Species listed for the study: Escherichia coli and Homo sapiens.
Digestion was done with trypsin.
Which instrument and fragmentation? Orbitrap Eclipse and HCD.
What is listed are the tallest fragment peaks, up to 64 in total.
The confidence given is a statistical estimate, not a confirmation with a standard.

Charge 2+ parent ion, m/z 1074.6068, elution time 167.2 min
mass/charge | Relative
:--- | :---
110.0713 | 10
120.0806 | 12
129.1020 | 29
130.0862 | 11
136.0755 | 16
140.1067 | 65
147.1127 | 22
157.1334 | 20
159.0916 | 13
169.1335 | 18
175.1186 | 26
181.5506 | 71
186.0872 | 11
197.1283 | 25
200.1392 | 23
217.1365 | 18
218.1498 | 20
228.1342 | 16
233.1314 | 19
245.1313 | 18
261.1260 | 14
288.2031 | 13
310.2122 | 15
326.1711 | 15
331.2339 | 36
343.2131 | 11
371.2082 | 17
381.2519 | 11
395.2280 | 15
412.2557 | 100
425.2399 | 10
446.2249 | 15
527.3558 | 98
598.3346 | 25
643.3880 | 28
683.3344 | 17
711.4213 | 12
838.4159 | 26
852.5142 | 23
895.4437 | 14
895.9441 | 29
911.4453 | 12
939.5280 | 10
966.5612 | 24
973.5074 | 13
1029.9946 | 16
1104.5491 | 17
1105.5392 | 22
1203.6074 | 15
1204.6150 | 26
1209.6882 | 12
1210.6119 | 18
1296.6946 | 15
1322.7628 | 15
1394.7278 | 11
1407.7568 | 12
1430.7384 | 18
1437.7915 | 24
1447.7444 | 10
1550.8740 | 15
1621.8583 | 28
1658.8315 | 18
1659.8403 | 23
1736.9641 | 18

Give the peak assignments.
147.11 y1 +K; 218.15 y2 +A; 331.23 y3 +L; 527.36 y5 +PV; 852.51 y8 +PLD; 966.56 y9 +N; 1209.69 y11 +KD; 1322.76 y12 +L; 1437.79 y13 +D; 1550.87 y14 +L; 1736.96 y15 +W; 228.13 b2 +NL; 412.26 b3 +K[+56.0262]; 598.33 b4 +W; 711.42 b5 +L; 939.53 b7 +DL; 1296.69 b10 +KDN; 1621.86 b13 +PLD; 129.10 y1-H2O; 130.09 y1-NH3; 395.23 b3-NH3; 200.14 a2; 169.13 int PV-CO; 197.13 int PV; 310.21 int PVL; 326.17 int PLD; 343.21 int K[+56.0262]W-CO; 371.21 int K[+56.0262]W; 381.25 int PVLA; 425.24 int LDPV; 159.09 imm W

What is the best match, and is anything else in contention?
NLK[+56.0262]WLDLKDNPLDPVLAK
Chance of being right: 90%

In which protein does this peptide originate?
Leucine-rich repeat-containing protein 59 (LRRC59, Q96AG4, Homo sapiens), residues 109 to 126.

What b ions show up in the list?
b2, b3, b4, b5, b7, b10 and b13.